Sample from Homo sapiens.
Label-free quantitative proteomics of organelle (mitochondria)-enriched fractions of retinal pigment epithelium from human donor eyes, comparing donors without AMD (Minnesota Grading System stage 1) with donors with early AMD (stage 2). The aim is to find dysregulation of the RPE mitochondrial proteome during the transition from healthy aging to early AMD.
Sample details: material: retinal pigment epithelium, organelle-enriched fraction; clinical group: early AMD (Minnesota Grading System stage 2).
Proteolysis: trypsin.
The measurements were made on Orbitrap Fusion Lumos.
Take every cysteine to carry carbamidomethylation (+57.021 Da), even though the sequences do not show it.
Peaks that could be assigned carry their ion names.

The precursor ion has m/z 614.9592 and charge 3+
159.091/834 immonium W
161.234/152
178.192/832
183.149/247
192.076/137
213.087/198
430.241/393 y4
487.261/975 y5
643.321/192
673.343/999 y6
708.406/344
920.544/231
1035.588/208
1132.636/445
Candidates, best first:
- EETLPLEDGWWGPGTR | toss-up, 60%
- something else | toss-up, 40%